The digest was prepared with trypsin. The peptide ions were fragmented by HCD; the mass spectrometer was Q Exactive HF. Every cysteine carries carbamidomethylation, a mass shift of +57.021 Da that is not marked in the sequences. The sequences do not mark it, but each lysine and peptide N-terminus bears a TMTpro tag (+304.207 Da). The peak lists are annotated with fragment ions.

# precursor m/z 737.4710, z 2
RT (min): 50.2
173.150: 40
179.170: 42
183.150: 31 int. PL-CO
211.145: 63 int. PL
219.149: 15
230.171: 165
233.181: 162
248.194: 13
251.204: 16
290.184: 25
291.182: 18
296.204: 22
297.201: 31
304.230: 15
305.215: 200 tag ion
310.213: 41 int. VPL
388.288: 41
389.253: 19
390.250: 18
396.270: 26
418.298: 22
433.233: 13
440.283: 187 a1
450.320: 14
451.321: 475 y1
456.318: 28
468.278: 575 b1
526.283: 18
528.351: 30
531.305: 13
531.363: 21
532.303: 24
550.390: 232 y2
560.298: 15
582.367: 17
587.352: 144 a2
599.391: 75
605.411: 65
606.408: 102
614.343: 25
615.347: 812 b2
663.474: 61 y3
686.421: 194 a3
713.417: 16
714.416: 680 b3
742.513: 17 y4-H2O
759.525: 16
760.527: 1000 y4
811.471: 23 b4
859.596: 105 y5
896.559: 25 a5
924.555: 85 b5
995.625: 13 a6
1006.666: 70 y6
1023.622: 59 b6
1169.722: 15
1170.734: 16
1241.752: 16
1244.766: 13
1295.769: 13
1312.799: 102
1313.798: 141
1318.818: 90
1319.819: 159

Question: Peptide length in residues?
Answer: It contains 7 residues.

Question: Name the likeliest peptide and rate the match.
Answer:
* YFVPLVK [99%]

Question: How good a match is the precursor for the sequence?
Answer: Since the calculated m/z is 737.4699, the error works out to +1.5 ppm.

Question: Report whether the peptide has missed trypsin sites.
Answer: Count: 0.